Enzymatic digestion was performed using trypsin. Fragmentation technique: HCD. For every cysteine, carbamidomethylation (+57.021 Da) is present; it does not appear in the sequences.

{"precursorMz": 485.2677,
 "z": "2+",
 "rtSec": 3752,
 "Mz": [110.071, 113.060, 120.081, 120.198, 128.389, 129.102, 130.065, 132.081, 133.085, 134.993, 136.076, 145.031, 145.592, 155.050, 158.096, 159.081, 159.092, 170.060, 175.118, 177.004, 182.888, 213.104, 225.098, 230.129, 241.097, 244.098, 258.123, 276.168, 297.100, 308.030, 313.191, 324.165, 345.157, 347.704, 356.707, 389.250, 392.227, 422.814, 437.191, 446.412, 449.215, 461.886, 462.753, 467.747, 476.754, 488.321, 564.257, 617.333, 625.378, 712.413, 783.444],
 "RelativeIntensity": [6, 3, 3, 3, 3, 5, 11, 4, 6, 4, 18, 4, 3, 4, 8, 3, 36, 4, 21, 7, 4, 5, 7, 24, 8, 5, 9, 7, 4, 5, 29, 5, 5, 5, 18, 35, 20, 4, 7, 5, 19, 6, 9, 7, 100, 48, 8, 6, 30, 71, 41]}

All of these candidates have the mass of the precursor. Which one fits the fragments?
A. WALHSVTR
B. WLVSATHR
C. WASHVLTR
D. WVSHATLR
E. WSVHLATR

Option C: WASHVLTR.

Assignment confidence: confident
Identified fragments: y1 175.118 | y2 276.168 | y3 389.250 | y4 488.321 | y5 625.378 | y5²⁺ 313.191 | y6 712.413 | y6²⁺ 356.707 | y7 783.444 | y7²⁺ 392.227 | b2 258.123 | b3 345.157 | y6-H2O²⁺ 347.704 | a2 230.129 | parent-NH3²⁺ 476.754 | SH internal 225.098 | SHV internal 324.165 | H immonium 110.071 | W immonium 159.092